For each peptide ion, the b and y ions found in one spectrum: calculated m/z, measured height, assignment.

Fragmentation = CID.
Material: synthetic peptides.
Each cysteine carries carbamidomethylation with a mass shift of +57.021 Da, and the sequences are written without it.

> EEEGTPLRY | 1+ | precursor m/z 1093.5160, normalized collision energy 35
338.182 1 y2
388.135 1 b3
445.157 1 b4
451.266 1 y3
546.204 1 b5
548.319 10 y4
643.257 1 b6
649.367 4 y5
706.388 100 y6
756.341 1 b7
835.431 90 y7
912.442 55 b8
964.473 52 y8

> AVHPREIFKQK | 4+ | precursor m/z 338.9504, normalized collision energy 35
138.089 1 y2 2+
147.113 1 y1
154.589 1 b3 2+
171.113 4 b2
184.116 1 y4 3+
202.137 1 y3 2+
203.116 1 b4 2+
221.811 1 y5 3+
230.794 1 b6 3+
264.825 1 y6 3+
268.489 1 b7 3+
275.171 1 y2
281.166 1 b5 2+
308.172 3 b3
317.512 1 b8 3+
332.213 1 y5 2+
345.688 1 b6 2+
349.210 16 y8 3+
360.210 1 b9 3+
394.896 100 y9 3+
402.230 2 b7 2+
403.266 1 y3
405.224 1 b4
427.919 16 y10 3+
474.785 1 y7 2+
475.764 1 b8 2+
523.311 11 y8 2+
539.811 1 b9 2+
550.335 1 y4
561.326 1 b5
591.841 1 y9 2+
663.419 1 y5
690.368 1 b6
803.452 1 b7
950.521 1 b8

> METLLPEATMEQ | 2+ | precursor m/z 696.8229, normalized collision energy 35
261.090 2 b2
276.119 1 y2
362.138 2 b3
407.159 2 y3
475.222 3 b4
508.207 7 y4
579.244 3 y5
588.306 56 b5
685.359 3 b6
708.287 1 y6
805.340 100 y7
814.401 4 b7
885.439 9 b8
918.424 8 y8
986.486 4 b9
1031.508 1 y9
1117.527 1 b10
1132.555 7 y10
1246.569 4 b11

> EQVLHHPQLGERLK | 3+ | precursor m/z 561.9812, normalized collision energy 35
258.108 14 b2
260.197 3 y2
273.174 1 y4 2+
304.164 1 b5 2+
357.177 5 b3
358.227 2 y6 2+
416.298 10 y3
421.219 4 b7 2+
422.256 3 y7 2+
470.261 6 b4
470.782 100 y8 2+
485.249 12 b8 2+
539.312 37 y9 2+
541.791 23 b9 2+
545.341 18 y4
570.301 2 b10 2+
602.362 11 y5
607.841 42 y10 2+
634.823 7 b11 2+
664.383 61 y11 2+
713.917 100 y12 2+
715.446 17 y6
744.379 25 b6
769.415 48 b13 2+
841.432 2 b7
843.505 4 y7
940.557 5 y8
969.490 1 b8
1077.616 1 y9
1082.574 1 b9
1139.596 1 b10

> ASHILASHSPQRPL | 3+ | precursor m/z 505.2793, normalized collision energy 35
159.076 1 b2
193.132 1 y3 2+
205.113 1 b4 2+
229.155 2 y2
257.161 1 y4 2+
296.135 10 b3
297.174 2 b6 2+
305.687 7 y5 2+
349.203 5 y6 2+
385.256 1 y3
409.219 26 b4
417.733 2 y7 2+
452.735 100 b9 2+
461.249 5 y8 2+
496.767 14 y9 2+
513.314 2 y4
522.303 5 b5
553.309 30 y10 2+
565.291 1 b11 2+
593.341 2 b6
610.367 68 y5
643.342 3 b12 2+
678.381 8 y12 2+
680.373 3 b7
691.868 1 b13 2+
697.399 14 y6
721.897 1 y13 2+
817.432 3 b8
834.458 1 y7
904.464 2 b9
921.490 1 y8
992.527 1 y9
1105.611 1 y10

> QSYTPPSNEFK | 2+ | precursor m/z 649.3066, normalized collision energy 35
216.098 2 b2
294.181 3 y2
312.653 1 y5 2+
361.179 2 y6 2+
379.161 3 b3
409.706 21 y7 2+
423.224 1 y3
460.230 3 y8 2+
480.209 14 b4
537.267 1 y4
541.761 2 y9 2+
577.262 1 b5
585.277 1 y10 2+
624.299 1 y5
674.314 1 b6
721.352 6 y6
761.346 1 b7
818.404 100 y7
875.389 1 b8
919.452 11 y8
1004.432 1 b9
1082.515 6 y9
1151.500 1 b10
1169.547 1 y10

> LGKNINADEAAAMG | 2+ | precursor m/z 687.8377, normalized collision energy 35
207.080 8 y2
278.117 6 y3
299.208 3 b3
349.154 3 y4
356.211 13 b7 2+
413.251 38 b4
420.191 4 y5
478.246 3 b9 2+
526.335 27 b5
549.234 23 y6
549.283 23 b11 2+
584.801 63 b12 2+
631.296 5 y13 2+
640.378 25 b6
650.322 100 b13 2+
664.261 8 y7
711.415 22 b7
735.298 5 y8
826.442 16 b8
849.341 8 y9
955.484 12 b9
962.425 1 y10
1026.521 17 b10
1076.468 2 y11
1097.559 32 b11
1168.596 52 b12
1204.563 1 y12
1261.584 1 y13
1299.636 1 b13

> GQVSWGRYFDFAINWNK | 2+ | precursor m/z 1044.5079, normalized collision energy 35
447.235 5 y3
467.730 3 b8 2+
541.264 1 b9 2+
558.267 4 b5
561.278 15 y4
577.785 2 y9 2+
615.289 7 b6
659.317 2 y10 2+
672.312 3 b11 2+
674.362 9 y5
737.367 6 y11 2+
745.399 19 y6
764.373 9 b13 2+
765.878 8 y12 2+
771.390 10 b7
821.394 1 b14 2+
892.468 66 y7
902.434 13 y14 2+
914.434 10 b15 2+
934.453 9 b8
951.968 12 y15 2+
971.455 32 b16 2+
1007.495 35 y8
1015.997 34 y16 2+
1081.521 14 b9
1154.563 7 y9
1196.548 100 b10
1317.626 6 y10
1343.617 28 b11
1414.654 32 b12
1473.727 2 y11
1527.738 50 b13
1530.749 10 y12
1641.781 26 b14
1716.828 2 y13
1803.860 3 y14
1827.860 13 b15
1941.903 5 b16